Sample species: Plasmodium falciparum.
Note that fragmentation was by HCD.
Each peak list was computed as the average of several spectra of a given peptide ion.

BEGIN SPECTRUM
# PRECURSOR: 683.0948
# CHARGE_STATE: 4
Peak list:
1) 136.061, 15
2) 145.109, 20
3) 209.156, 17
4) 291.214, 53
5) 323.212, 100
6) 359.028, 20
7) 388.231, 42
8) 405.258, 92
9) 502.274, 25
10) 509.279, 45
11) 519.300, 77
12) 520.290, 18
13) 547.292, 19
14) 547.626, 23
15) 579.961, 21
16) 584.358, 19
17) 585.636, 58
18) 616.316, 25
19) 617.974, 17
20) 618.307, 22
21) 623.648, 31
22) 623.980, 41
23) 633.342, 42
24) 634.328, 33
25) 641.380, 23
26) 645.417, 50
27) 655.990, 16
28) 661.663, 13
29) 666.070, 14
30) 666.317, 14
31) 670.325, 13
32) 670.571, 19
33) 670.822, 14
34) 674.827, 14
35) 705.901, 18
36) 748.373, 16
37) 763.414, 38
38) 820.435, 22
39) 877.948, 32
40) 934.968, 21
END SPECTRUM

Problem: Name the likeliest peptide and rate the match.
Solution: [iTRAQ4plex]-K[iTRAQ4plex]LDYSK[iTRAQ4plex]NEDNDNNNNNNK[iTRAQ4plex] (prob. 99%)

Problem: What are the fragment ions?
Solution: 323.212 is b3^2, 405.258 is y2, 519.300 is y3, 585.636 is b11^3, 291.214 is y1, 645.417 is b3, 509.279 is b9^3, 633.342 is y4, 388.231 is y2-NH3, 623.980 is b12^3 13C, 763.414 is b9^2, 877.948 is b11^2, 623.648 is b12^3, 616.316 is y4-NH3, 502.274 is y3-NH3, 547.626 is b10^3 13C, 641.380 is b7^2, 820.435 is b10^2, 934.968 is b12^2, 145.109 is tag ion, 547.292 is b10^3, 584.358 is b6^2, 705.901 is b8^2, 209.156 is b1^2, 661.663 is b13^3